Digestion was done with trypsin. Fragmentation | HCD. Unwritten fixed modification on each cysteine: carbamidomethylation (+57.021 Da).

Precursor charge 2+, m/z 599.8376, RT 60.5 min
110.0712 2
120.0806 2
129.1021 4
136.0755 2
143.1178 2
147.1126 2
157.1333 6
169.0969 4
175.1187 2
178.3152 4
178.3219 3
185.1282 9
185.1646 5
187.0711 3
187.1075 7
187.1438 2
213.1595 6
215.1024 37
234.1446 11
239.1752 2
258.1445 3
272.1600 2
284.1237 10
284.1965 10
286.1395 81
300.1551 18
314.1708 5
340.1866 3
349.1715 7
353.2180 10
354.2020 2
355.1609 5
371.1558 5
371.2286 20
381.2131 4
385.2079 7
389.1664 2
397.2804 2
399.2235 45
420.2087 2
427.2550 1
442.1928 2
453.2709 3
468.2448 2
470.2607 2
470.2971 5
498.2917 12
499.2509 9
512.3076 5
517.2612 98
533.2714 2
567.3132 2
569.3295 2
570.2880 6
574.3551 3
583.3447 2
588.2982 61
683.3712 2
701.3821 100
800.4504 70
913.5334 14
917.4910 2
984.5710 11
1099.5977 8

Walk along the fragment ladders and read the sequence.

Precursor m/z 599.8376, charge 2+, neutral mass 1197.661 Da.

From a start of water plus a proton (19.018), the y ions read from the C-terminal end:
y1 147.1126: +128.0948 = K
y2 234.1446: +87.0320 = S
y3 349.1715: +115.0269 = D
y4 420.2087: +71.0372 = A
y5 517.2612: +97.0525 = P
y6 588.2982: +71.0370 = A
y7 701.3821: +113.0839 = L/I
y8 800.4504: +99.0683 = V
y9 913.5334: +113.0830 = L/I
y10 984.5710: +71.0376 = A
y11 1099.5977: +115.0267 = D
From the end of the y ladder to the whole peptide (MH+): 99.07 = V

b-ion series, N-terminus onward, starting at 1.007 (a proton):
b2 215.1024: +214.0951 = a gap (could be D + V, in either order)
b3 286.1395: +71.0371 = A
b4 399.2235: +113.0840 = L/I
b5 498.2917: +99.0682 = V

We match the spectrum to VDALVIAPADSK, calculated mass 1197.661 Da. The ladders do not distinguish L from I.

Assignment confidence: high, 99%
What each peak is: 701.3821 = y7 | 517.2612 = y5 | 286.1395 = b3 | 800.4504 = y8 | 588.2982 = y6 | 399.2235 = b4 | 215.1024 = b2 | 371.2286 = a4 | 300.1551 = int. DAL | 913.5334 = y9 | 498.2917 = b5 | 984.5710 = y10 | 234.1446 = y2 | 284.1237 = int. PAD | 353.2180 = int. IAPA | 284.1965 = int. ALV | 185.1282 = int. AL | 499.2509 = y5-H2O | 1099.5977 = y11 | 349.1715 = y3 | 187.1075 = a2 | 570.2880 = y6-H2O | 213.1595 = int. LV | 157.1333 = int. AL-CO | 185.1646 = int. LV-CO | 470.2971 = a5 | 355.1609 = int. APAD | 371.1558 = int. PADS | 381.2131 = b4-H2O | 169.0969 = int. AP | 129.1021 = y1-H2O | 187.0711 = int. DA | 258.1445 = a3 | 683.3712 = y7-H2O | 420.2087 = y4 | 147.1126 = y1 | 397.2804 = int. ALVI